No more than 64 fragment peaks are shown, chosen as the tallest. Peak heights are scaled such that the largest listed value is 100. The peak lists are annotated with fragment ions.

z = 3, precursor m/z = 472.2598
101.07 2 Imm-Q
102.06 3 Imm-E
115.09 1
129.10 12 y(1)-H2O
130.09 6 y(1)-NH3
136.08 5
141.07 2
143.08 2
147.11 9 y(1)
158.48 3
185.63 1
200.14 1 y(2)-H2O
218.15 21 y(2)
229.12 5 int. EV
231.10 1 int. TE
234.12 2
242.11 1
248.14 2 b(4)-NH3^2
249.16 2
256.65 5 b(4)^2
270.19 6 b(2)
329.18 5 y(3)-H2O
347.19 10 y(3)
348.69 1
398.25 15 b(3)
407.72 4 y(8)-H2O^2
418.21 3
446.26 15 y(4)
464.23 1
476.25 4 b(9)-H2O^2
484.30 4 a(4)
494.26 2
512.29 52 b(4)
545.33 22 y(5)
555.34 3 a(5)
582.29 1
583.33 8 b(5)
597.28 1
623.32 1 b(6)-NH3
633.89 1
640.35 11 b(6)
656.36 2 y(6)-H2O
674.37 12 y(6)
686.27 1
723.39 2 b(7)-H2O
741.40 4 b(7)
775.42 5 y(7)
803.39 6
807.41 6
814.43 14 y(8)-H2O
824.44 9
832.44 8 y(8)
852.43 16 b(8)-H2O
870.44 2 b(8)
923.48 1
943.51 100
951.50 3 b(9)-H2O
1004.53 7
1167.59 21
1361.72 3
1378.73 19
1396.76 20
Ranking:
* RIQNAGTEVVEAK: confident, 99%
Monoisotopic mass: 1413.7576 Da | Precursor error: -0.0 ppm | Explained intensity: 57% | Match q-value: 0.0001 | Taxon: Escherichia coli | Neutral mass: 1413.758 Da | Residues the ladder does not order: R1-I2

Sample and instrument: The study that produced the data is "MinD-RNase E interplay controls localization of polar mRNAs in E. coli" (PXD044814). The origin of the sample is Escherichia coli. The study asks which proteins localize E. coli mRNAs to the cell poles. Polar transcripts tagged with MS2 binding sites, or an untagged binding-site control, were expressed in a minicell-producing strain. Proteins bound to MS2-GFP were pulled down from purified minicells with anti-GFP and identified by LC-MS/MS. Proteolytic enzyme: trypsin. Instrument of acquisition: Q Exactive Plus. The peak lists were processed by MaxQuant, which moves fragments of known charge to their 1+ m/z.